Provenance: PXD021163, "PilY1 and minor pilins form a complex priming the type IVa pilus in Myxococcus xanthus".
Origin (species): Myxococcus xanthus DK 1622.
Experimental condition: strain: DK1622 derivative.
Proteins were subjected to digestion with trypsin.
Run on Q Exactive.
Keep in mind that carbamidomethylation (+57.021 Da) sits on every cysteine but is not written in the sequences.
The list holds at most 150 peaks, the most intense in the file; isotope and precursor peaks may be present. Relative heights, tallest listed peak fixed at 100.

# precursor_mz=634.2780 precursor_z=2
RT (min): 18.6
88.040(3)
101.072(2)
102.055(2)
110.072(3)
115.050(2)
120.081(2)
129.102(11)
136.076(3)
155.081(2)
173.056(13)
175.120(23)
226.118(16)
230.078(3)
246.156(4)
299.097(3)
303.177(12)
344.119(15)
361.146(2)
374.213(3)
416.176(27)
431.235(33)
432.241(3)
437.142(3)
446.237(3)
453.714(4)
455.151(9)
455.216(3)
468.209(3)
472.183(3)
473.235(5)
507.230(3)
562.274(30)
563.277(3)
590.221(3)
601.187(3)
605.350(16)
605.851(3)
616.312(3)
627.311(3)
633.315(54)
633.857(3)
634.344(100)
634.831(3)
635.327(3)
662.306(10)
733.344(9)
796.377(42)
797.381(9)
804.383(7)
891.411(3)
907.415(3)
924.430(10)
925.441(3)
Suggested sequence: DGGNQYAMGAGAR (confident, 99%)
Modifications: none
Calculated monoisotopic mass: 1266.5411 Da
Precursor mass error: +0.2 ppm
Intensity explained: 43%
Backbone bonds with an ion: 10 of 12
Protein: Aminotransferase, classes I and II (MXAN_3751, Q1D5Z0)
Position in protein: 56-68
Order not shown by the fragments: D1-G2, Y6-A7
Fragment ions: y(1) (175.120), y(2) (246.156), y(3) (303.177), y(4) (374.213), y(5) (431.235), y(6) (562.274), y(8) (796.377), y(9) (924.430), b(2) (173.056), b(3) (230.078), b(4) (344.119), b(5) (472.183), y(9)-NH3 (907.415), b(5)-NH3 (455.151), a(1) (88.040), internal GG (115.050), immonium Q (101.072), immonium Y (136.076), y(5)+i (432.241), y(6)+i (563.277), y(8)+i (797.381), y(9)+i (925.441)